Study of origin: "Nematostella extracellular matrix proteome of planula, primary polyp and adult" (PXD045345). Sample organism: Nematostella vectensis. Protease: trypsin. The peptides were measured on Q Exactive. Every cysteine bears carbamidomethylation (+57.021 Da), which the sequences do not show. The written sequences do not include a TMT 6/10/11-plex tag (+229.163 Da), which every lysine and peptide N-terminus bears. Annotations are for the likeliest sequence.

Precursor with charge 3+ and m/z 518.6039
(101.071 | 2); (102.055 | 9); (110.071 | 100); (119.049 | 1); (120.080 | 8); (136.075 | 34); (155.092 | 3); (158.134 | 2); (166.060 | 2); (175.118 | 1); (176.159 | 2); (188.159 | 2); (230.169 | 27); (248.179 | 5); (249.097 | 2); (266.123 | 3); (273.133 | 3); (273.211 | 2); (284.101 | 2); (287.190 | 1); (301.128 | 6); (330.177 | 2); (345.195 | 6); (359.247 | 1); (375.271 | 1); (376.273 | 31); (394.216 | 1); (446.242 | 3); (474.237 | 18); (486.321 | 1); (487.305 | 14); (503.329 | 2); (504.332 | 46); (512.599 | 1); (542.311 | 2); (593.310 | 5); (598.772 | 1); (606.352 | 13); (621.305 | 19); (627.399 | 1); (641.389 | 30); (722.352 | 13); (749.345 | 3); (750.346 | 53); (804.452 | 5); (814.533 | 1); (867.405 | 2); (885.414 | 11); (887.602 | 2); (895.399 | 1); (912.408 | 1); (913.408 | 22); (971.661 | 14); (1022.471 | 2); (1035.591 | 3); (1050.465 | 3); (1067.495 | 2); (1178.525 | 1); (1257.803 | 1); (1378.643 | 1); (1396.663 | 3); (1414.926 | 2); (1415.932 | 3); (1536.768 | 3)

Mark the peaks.
376.273 [y1]; 504.332 [y2]; 641.389 [y3]; 804.452 [y4]; 345.195 [b1]; 474.237 [b2]; 621.305 [b3]; 750.346 [b4]; 913.408 [b5]; 1050.465 [b6]; 1178.525 [b7]; 359.247 [y1-NH3]; 486.321 [y2-H2O]; 487.305 [y2-NH3]; 394.216 [y4-NH3++]; 895.399 [b5-H2O]; 446.242 [a2]; 593.310 [a3]; 722.352 [a4]; 885.414 [a5]; 1022.471 [a6]; 512.599 [p-H2O+++]; 266.123 [HQ internal]; 273.133 [YH-CO internal]; 301.128 [YH internal]; 101.071 [imm(Q)]; 102.055 [imm(E)]; 110.071 [imm(H)]; 120.080 [imm(F)]; 136.075 [imm(Y)]; 230.169 [cleaved tag]

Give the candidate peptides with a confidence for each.
DEFEYHQK (confidence 0.99)